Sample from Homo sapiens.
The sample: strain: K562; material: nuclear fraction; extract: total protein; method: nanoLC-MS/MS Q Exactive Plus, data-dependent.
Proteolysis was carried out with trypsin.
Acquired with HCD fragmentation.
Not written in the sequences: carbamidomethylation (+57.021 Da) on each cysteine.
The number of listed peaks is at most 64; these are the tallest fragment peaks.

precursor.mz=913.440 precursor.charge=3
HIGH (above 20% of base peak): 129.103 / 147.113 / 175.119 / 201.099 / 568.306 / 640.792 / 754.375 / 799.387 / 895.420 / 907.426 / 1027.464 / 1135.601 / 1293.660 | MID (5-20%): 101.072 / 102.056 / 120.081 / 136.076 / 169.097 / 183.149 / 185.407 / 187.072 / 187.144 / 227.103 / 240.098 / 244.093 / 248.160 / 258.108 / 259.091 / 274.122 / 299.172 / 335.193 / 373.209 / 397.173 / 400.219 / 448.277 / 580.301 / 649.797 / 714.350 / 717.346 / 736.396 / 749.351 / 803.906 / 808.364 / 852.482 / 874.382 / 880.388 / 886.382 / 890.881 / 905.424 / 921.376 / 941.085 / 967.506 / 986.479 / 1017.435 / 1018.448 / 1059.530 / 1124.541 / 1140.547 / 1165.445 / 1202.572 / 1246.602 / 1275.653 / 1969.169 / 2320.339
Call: [Gln->pyro-Glu]-QGEVSKAASADSTTEGTPADGFTVLSTK
Probability correct: 90%
Matched intensity: 52%
Bond coverage: 11 of 27
From protein: Core histone macro-H2A.1 (MACROH2A1, O75367)
Residues: 162-189
Protein's organism: Homo sapiens
Residues the ladder does not order: Q1-V4, S5-A8, S9-D11, S12-E15, G16-T17, P18-A19, G21-V24
Assignments:
101.072  immonium Q
102.056  immonium E
120.081  immonium F
129.103  y1-18
147.113  y1
169.097  int. PA
187.072  int. GE
244.093  int. ADG
248.160  y2
335.193  y3
397.173  b4
448.277  y4
568.306  y11^2
649.797  b14-18^2
754.375  b8
803.906  y16-18^2
852.482  y8
895.420  b10-17
905.424  y18-17^2
907.426  prec-18^3
967.506  y9
1027.464  b11
1135.601  y11
1202.572  b25^2
1275.653  y13-18
1293.660  y13